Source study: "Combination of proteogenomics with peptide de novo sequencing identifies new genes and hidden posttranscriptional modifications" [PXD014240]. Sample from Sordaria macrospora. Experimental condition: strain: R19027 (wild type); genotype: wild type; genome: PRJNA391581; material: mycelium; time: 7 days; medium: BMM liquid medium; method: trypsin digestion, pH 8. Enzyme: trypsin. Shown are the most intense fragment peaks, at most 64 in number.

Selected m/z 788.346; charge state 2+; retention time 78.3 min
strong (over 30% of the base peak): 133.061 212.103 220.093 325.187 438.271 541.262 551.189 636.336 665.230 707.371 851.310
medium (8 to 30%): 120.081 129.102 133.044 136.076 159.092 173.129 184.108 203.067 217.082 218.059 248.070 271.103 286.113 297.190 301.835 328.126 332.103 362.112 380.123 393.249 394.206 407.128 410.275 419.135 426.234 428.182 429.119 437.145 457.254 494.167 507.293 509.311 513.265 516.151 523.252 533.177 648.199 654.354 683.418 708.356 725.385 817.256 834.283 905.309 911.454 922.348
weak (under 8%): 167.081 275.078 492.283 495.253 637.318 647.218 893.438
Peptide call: DTPNLLAWNGGGC[Carbamidomethyl]SN
Confidence: 99%
Mods: carbamidomethylation on C13
Explained intensity: 78%
Backbone bonds with an ion: 12 of 14
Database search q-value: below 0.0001
Protein: Uncharacterized protein (SMACR_01351, A0A8S8ZR45)
Position in protein: 441-455
Taxon: Sordaria macrospora
Peptide ends: one end was not made by the enzyme
Order not shown by the fragments: D1-T2, P3-N4
Peak identities: 133.044 imm C(cam), 133.061 y1, 159.092 imm W, 184.108 int PN-CO, 203.067 y2-NH3, 212.103 int PN, 217.082 b2, 218.059 int GC[Carbamidomethyl], 220.093 y2, 248.070 int C[Carbamidomethyl]S, 286.113 int NGGG, 325.187 int PNL, 332.103 int GGGC[Carbamidomethyl], 362.112 y3-H2O, 380.123 y3, 419.135 y4-H2O, 426.234 int TPNL, 428.182 b4, 437.145 y4, 438.271 int PNLL, 494.167 y5, 509.311 int PNLLA, 513.265 a5, 523.252 b5-H2O, 533.177 y6-H2O, 541.262 b5, 551.189 y6, 636.336 b6-H2O, 637.318 b6-NH3, 647.218 y7-H2O, 648.199 y7-NH3, 665.230 y7, 707.371 b7-H2O, 708.356 b7-NH3, 725.385 b7, 834.283 y8-NH3, 851.310 y8, 911.454 b8, 922.348 y9